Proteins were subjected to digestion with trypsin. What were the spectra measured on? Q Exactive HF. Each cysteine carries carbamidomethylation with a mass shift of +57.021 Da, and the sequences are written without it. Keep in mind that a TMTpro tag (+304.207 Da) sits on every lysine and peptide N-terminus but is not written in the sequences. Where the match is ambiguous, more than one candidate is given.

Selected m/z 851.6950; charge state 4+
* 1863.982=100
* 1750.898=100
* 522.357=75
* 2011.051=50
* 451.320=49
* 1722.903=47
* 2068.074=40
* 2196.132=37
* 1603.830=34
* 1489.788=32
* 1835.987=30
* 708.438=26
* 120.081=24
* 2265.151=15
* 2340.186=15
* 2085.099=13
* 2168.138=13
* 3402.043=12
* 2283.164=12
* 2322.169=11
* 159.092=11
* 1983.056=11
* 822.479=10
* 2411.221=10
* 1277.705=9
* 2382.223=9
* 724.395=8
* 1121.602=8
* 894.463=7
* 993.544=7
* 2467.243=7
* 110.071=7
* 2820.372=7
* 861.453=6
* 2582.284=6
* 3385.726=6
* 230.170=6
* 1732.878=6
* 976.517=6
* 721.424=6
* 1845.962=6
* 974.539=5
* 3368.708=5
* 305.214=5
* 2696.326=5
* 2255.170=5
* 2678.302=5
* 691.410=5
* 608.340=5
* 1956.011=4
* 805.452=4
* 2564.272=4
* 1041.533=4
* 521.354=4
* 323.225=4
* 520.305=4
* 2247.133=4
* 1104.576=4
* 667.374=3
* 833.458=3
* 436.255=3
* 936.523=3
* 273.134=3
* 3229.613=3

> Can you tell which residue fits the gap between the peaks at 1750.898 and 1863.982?
A gap of 113.084 fits leucine or isoleucine (L/I), residue mass 113.084.

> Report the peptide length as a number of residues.
Residue count: 26.

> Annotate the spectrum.
1863.982,b14
1750.898,b13
522.357,y2
2011.051,b15
451.320,y1
1722.903,a13
2068.074,b16
2196.132,b17
1603.830,b12
1489.788,b11
1835.987,a14
708.438,y3
120.081,immonium F
2265.151,b18-H2O
2340.186,b19
2168.138,a17
2283.164,b18
2322.169,b19-H2O
159.092,immonium W
1983.056,a15
822.479,y4
2411.221,b20
1277.705,b9
724.395,b5
1121.602,b8
993.544,y6
110.071,immonium H
861.453,b6
2582.284,b22
1732.878,b13-H2O
976.517,y6-NH3
1845.962,b14-H2O
974.539,b7
305.214,cleaved tag
2696.326,b23
2255.170,a18
2678.302,b23-H2O
691.410,y3-NH3
805.452,y4-NH3
2564.272,b22-H2O
520.305,b3
1104.576,y8-NH3
667.374,b4
833.458,a6
936.523,y5

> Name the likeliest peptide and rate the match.
SGAFGHLFRPDNFIFGQSGAGNNWAK
Est. probability: 0.99

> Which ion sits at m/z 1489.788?
m/z 1489.788 is due to b11, that is, the first 11 residues (SGAFGHLFRPD), charge 1+.

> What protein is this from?
Tubulin beta-3 chain (Tubb3, Q4QRB4), residues 78 to 103.

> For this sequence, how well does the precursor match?
The calculated value is m/z 851.6950, and the resulting error is +0.1 ppm.

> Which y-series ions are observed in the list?
y1, y2, y3, y4, y5 and y6.